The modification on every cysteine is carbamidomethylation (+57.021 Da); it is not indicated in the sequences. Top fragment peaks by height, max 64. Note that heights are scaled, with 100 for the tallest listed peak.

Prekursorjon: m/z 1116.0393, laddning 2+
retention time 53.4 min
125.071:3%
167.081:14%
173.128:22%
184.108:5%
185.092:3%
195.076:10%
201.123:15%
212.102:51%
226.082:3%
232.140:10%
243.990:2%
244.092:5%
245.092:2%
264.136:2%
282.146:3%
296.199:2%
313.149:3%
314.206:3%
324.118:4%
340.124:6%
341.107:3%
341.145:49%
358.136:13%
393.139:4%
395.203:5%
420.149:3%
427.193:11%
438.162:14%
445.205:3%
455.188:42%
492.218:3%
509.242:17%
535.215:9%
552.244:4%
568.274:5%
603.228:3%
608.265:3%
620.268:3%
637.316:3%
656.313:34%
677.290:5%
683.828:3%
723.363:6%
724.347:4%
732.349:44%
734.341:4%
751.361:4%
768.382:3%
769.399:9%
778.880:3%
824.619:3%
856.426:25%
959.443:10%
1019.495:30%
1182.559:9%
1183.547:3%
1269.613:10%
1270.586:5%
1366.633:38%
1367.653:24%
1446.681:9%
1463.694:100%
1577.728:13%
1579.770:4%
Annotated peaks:
232.140  y2 +GR
395.203  y3 +Y
509.242  y4 +N
656.313  y5 +F
769.399  y6 +I
856.426  y7 +S
1019.495  y8 +Y
1182.559  y9 +Y
1366.633  y11 +PS
683.828  y11++
1463.694  y12 +P
732.349  y12++
1577.728  y13 +N
959.443  y16++ +PNE
201.123  b2 +SL
314.206  b3 +L
768.382  b7
492.218  y4-NH3
1446.681  y12-NH3
296.199  b3-H2O
637.316  b6-NH3
751.361  b7-NH3
173.128  a2
167.081  PS-H2O internal
184.108  PN-CO internal
185.092  PS internal
212.102  PN internal
226.082  NE-H2O internal
244.092  NE internal
264.136  PPS-H2O internal
282.146  PPS internal
340.124  NEN-H2O internal
341.145  PNE internal
358.136  NEN internal
445.205  PPSY internal
455.188  PNEN internal
Match: SLLPNENPPSYYSIFNYGR [firm, 99%]
Modifications: none
Molecular formula: C103H147N25O31
Monoisotopic mass: 2230.0695 Da
Precursor mass error: -2.4 ppm
Backbone bonds with an ion: 13 of 18
Source protein: Transmembrane protein 171 (TMEM171, Q8WVE6)
Residues: 244-262
Residues the ladder does not order: S1-L2, P4-E6, P9-S10, G18-R19

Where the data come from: The sample was obtained from Homo sapiens. Fragmented by HCD.